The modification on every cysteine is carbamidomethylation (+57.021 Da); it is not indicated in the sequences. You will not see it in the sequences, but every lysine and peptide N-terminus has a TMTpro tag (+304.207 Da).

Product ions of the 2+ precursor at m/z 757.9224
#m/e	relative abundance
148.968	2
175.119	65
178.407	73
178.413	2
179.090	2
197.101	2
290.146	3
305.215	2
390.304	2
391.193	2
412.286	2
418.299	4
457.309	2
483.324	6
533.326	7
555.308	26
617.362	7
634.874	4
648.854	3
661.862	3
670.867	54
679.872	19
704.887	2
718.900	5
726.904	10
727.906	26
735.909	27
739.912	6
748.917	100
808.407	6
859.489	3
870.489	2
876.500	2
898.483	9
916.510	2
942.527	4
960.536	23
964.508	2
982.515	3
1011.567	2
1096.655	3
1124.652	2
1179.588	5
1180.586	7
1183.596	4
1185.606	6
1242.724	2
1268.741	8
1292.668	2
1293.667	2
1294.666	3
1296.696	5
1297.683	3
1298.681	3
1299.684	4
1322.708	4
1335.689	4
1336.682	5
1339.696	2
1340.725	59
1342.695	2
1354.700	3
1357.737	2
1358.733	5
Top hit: IDTIEIITDR with a sodium ion in place of a proton (+21.982 Da); the site is not settled (confidence 90%)
Protein match: Heterogeneous nuclear ribonucleoproteins A2/B1 (HNRNPA2B1, P22626) | Position in protein: 138-147 | Species: Homo sapiens | Neutral mass: 1513.830 Da
Ions assigned:
ion	m/z
y1	175.119
y2	290.146
intact tag	305.215
a1	390.304
y3	391.193
b1	418.299
b2	555.308
y5	617.362
precursor-H2O++	748.917
y7	859.489
a5	870.489
b5	898.483
y8-H2O	942.527
y8	960.536
b6	1011.567
a7	1096.655
b7	1124.652
b9-H2O	1322.708
b9	1340.725

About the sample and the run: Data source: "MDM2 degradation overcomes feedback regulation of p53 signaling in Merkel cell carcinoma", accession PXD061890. The sample derives from Homo sapiens. The digesting enzyme was trypsin. Mass spectrometer: Orbitrap Fusion Lumos. Fragmentation method: HCD.